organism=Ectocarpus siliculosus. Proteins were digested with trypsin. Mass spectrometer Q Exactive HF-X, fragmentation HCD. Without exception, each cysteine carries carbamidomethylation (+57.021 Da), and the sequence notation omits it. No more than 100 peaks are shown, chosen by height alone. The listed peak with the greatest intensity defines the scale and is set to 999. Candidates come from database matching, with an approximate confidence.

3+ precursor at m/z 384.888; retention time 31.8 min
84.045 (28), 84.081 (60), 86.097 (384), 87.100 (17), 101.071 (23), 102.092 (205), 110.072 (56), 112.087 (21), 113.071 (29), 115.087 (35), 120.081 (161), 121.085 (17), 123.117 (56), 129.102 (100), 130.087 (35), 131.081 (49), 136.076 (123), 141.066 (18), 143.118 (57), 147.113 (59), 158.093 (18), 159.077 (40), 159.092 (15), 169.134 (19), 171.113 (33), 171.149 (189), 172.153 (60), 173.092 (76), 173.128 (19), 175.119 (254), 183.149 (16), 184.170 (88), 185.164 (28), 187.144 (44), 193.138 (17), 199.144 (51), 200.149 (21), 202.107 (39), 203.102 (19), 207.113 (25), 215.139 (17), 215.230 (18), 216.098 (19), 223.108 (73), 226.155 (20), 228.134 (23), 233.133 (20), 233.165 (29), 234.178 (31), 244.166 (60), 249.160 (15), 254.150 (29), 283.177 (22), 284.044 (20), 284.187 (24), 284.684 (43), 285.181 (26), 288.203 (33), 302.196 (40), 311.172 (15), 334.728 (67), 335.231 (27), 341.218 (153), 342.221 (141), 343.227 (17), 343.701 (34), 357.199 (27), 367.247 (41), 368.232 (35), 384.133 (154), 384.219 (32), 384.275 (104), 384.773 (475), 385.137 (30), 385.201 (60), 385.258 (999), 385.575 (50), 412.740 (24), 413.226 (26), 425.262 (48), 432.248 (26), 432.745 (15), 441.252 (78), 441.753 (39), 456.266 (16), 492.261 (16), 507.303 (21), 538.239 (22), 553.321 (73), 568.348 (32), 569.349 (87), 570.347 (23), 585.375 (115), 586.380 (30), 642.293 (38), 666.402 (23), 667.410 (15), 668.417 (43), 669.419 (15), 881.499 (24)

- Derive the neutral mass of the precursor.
  That works out to 1151.642 Da: (m/z − 1.00728) × 3.

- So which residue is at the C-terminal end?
  R, that is, arginine.

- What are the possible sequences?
  GTIGGTIQHIR [firm, 99%]

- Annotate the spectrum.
  86.097 (immonium L/I), 175.119 (y1), 441.252 (y8 2+), 553.321 (y4), 244.166 (a3), 110.072 (immonium H), 131.081 (a2), 425.262 (y3), 159.077 (b2), 441.753 (y8 2+ isotope), 288.203 (y2), 254.150 (b3-H2O), 84.045 (immonium Q-NH3), 432.248 (y8-H2O 2+), 412.740 (y7 2+), 881.499 (y8), 666.402 (y5), 101.071 (immonium Q), 228.134 (internal-IGG), 112.087 (immonium R-NH3), 216.098 (internal-GGT), 141.066 (b2-H2O), 158.093 (y1-NH3), 87.100 (immonium L/I isotope), 311.172 (b4-H2O), 667.410 (y5 isotope)

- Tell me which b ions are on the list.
  b2.

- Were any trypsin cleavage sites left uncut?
  Count: 0.